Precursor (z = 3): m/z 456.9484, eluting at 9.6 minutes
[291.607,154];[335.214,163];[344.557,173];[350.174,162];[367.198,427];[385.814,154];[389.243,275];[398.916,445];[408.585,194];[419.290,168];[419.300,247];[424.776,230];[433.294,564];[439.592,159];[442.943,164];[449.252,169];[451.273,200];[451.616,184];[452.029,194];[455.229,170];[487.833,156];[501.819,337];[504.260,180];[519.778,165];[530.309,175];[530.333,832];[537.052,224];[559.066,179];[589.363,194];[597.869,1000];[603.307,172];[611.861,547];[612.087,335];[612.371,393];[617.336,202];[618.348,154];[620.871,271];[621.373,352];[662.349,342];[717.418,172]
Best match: QRRIVVLHGYK [high]
Modifications: none
Calculated mass: 1367.8150 Da
Cleavages seen: 5 of 10
Protein: Cytochrome P450 2E1 (Cyp2e1, Q05421)
Position in protein: 74-84
Species: Mus musculus
Residues whose order the peaks leave open: Q1-V6
Assignments:
y3-NH3 350.174
y3 367.198
b7-NH3++ 424.776
b7++ 433.294
p-NH3+++ 451.273
b8++ 501.819
y4 504.260
b9++ 530.333
b10++ 611.861
y10-NH3++ 612.371
y5 617.336

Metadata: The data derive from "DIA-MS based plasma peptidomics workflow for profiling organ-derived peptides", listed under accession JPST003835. Species sampled: Mus musculus. The sample: material: liver; extract: endogenous peptide extract. The spectra come from peptides that were not subjected to protease digestion. Measured on timsTOF HT.